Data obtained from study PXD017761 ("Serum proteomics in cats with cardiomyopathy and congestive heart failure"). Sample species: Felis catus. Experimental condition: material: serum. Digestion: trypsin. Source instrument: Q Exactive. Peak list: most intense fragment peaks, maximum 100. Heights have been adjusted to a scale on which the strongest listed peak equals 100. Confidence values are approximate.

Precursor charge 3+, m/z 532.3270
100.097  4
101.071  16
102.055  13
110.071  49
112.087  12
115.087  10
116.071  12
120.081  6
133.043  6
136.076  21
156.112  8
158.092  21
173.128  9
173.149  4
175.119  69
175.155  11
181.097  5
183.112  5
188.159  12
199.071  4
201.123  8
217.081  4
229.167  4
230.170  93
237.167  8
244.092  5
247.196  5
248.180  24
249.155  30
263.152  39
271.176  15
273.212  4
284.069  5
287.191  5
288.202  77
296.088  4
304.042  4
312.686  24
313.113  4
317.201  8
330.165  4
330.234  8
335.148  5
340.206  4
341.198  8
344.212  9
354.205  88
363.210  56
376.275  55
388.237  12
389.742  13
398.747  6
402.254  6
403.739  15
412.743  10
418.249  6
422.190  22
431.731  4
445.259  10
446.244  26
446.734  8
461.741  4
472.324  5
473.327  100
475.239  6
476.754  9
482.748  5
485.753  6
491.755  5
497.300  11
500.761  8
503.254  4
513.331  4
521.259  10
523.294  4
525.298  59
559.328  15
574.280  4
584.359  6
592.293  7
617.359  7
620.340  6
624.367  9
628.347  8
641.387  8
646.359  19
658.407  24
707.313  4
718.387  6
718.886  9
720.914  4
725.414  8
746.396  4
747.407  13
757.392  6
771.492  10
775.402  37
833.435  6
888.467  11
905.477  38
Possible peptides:
1) (tmt)-GTHLSVLGQPK(tmt), probability 99%
PTMs: a TMT 6/10/11-plex tag on the N-terminus and a TMT 6/10/11-plex tag on K11
Formula: C66[13C]8H125N17[15N]2O19
Theoretical neutral mass: 1593.9608 Da
Precursor mass error: -1.0 ppm
Matched intensity: 43%
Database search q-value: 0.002
Precursor neutral mass: 1593.959 Da
Termini: one end was not made by the enzyme
Residues the ladder does not order: L4-S5, G8-Q9
Matched peaks:
mz,ion
101.071,imm(Q)
110.071,imm(H)
230.170,whole tag
237.167,y2++
263.152,b3++
287.191,b1
354.205,b5-H2O++
363.210,b5++
376.275,y1
388.237,b2
403.739,b6-H2O++
412.743,b6++
473.327,y2
497.300,a3
525.298,b3
584.359,y3-NH3
641.387,y4-NH3
658.407,y4
725.414,b5
771.492,y5